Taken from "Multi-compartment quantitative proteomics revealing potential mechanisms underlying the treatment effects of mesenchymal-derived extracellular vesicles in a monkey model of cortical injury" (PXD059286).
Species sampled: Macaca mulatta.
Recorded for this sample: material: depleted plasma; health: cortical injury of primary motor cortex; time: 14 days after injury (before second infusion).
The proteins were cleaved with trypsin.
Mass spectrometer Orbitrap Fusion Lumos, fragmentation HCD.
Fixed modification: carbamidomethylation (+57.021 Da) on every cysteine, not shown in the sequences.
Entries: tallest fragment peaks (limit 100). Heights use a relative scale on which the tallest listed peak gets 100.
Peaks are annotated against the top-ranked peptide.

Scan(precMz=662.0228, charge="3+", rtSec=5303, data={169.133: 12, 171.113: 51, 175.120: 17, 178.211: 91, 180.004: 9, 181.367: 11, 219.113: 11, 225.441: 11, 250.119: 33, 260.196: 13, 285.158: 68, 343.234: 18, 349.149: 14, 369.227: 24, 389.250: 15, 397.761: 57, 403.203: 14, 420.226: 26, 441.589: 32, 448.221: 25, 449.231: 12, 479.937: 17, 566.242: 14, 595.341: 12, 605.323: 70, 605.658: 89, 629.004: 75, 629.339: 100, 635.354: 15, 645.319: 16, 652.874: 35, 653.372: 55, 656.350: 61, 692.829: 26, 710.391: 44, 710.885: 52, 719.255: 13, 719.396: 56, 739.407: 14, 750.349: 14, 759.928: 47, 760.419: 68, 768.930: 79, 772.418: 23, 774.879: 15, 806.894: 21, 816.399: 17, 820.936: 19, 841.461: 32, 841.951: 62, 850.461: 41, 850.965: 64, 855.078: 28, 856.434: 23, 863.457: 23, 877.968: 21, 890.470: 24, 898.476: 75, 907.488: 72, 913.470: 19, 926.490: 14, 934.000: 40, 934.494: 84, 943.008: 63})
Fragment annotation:
m/z 175.120: y1
m/z 369.227: y3
m/z 397.761: y6(2+)
m/z 719.396: y11(2+)
m/z 768.930: y12(2+)
m/z 850.461: y13(2+)
m/z 907.488: y14(2+)
m/z 605.323: y14(3+)
m/z 943.008: y15(2+)
m/z 629.004: y15(3+)
m/z 171.113: b2
m/z 285.158: b3
m/z 448.221: b4
m/z 389.250: y6-17(2+)
m/z 652.874: y10-18(2+)
m/z 653.372: y10-17(2+)
m/z 710.391: y11-18(2+)
m/z 710.885: y11-17(2+)
m/z 759.928: y12-18(2+)
m/z 760.419: y12-17(2+)
m/z 841.461: y13-18(2+)
m/z 841.951: y13-17(2+)
m/z 898.476: y14-18(2+)
m/z 934.000: y15-18(2+)
m/z 934.494: y15-17(2+)
m/z 420.226: a4
m/z 656.350: precursor-17(3+)
m/z 605.658: y14(3+) M+1
m/z 629.339: y15(3+) M+1
m/z 850.965: y13(2+) M+1
Candidates, best first:
* VANYVDWINDRIRPPR - 0.99
Mods: none
Elemental formula: C89H138N28O24
Calculated monoisotopic mass: 1983.0439 Da
Precursor error: +1.4 ppm
Bond coverage: 8 of 15
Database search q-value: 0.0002
Neutral mass: 1983.047 Da
Residues the ladder does not order: D6-D10, R11-R13